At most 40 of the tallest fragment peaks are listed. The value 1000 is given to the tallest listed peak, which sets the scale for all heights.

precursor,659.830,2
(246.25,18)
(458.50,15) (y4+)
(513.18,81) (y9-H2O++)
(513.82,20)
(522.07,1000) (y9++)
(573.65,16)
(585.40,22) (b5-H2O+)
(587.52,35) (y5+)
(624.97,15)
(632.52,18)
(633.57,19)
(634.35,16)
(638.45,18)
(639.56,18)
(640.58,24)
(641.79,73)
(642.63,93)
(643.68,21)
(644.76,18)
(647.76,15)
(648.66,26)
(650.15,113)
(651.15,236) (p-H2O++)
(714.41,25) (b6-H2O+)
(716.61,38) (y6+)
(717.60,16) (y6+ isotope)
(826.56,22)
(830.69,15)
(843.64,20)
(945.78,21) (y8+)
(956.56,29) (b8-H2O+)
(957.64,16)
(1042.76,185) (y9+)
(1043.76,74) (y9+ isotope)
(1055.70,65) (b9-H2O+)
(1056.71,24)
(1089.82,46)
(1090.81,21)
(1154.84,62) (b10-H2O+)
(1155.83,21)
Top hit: EFPDNEELVVK, 0.99
Modified residues: none
Molecular formula: C59H91N13O21
Calculated monoisotopic mass: 1317.6452 Da
Share of listed intensity explained: 72%
Order not fixed by the main ion series: E1-F2, D4-N5, L8-K11

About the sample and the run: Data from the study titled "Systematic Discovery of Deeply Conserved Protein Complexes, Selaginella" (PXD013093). Taxonomy: Selaginella moellendorffii. Sample details: run type: fraction series; material: green tissue; extract: native protein extract, size exclusion chromatography; fraction: SEC fraction 23. The digesting enzyme was trypsin. What were the spectra measured on? Orbitrap Fusion Lumos. The fragment scans are low resolution (about ±0.5 m/z).